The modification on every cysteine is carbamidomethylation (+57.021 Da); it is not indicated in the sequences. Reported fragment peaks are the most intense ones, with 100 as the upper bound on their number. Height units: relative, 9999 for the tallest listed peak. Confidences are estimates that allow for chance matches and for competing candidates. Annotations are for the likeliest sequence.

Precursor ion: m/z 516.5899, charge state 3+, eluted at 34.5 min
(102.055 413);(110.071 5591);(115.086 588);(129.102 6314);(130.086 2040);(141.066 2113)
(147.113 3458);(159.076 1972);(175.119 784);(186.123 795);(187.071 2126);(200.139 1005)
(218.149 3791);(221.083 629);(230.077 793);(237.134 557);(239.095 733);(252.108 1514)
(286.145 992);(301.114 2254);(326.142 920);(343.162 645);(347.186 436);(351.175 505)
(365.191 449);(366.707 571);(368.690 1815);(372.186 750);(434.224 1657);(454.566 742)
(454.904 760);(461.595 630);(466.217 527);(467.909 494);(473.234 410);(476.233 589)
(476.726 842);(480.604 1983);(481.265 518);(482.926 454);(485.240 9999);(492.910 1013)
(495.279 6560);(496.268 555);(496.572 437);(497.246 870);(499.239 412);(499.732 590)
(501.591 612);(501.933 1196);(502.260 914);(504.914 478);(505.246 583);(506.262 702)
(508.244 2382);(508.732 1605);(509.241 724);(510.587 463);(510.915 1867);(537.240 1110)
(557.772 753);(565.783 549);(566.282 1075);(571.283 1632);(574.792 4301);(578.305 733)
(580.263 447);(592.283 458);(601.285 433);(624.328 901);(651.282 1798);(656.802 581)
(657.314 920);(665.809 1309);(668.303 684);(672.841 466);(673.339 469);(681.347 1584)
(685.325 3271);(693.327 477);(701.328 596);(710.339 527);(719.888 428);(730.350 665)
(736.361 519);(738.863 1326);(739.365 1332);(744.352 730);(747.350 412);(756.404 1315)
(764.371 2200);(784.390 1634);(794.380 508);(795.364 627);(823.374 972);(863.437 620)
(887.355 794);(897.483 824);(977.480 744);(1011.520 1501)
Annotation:
m/z 147.113: y1
m/z 218.149: y2
m/z 434.224: y4
m/z 571.283: y5
m/z 286.145: y5 2+
m/z 685.325: y6
m/z 343.162: y6 2+
m/z 784.390: y7
m/z 897.483: y8
m/z 1011.520: y9
m/z 506.262: y9 2+
m/z 574.792: y10 2+
m/z 624.328: y11 2+
m/z 681.347: y12 2+
m/z 454.566: y12 3+
m/z 738.863: y13 2+
m/z 492.910: y13 3+
m/z 187.071: b2
m/z 301.114: b3
m/z 537.240: b5
m/z 651.282: b6
m/z 326.142: b6 2+
m/z 764.371: b7
m/z 863.437: b8
m/z 977.480: b9
m/z 557.772: b10 2+
m/z 601.285: b11 2+
m/z 665.809: b12 2+
m/z 701.328: b13 2+
m/z 129.102: y1-H2O
m/z 130.086: y1-NH3
m/z 200.139: y2-H2O
m/z 668.303: y6-NH3
m/z 565.783: y10-H2O 2+
m/z 566.282: y10-NH3 2+
m/z 672.841: y12-NH3 2+
m/z 730.350: y13-NH3 2+
m/z 592.283: b11-H2O 2+
m/z 656.802: b12-H2O 2+
m/z 159.076: a2
m/z 510.587: prec-H2O 3+
m/z 510.915: prec-NH3 3+
m/z 230.077: DN internal
m/z 237.134: VH internal
m/z 252.108: HN internal
m/z 351.175: NVH internal
m/z 365.191: HNI internal
m/z 102.055: Imm-E
m/z 110.071: Imm-H
m/z 454.904: y12 3+ M+1
m/z 673.339: y12-NH3 2+ M+1
m/z 739.365: y13 2+ M+1
Interpretation: ADNVHNIVNHSEAK
How sure: 99%
Other possibilities: none found
Theoretical neutral mass: 1546.7488 Da
Intensity explained: 59%
Bond coverage: 13 of 13
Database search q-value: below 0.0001

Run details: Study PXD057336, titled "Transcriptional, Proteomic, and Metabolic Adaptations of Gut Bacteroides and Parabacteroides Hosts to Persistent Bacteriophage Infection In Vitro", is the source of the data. The peptides result from digestion with trypsin. Data were collected with HCD fragmentation on Orbitrap Exploris 480.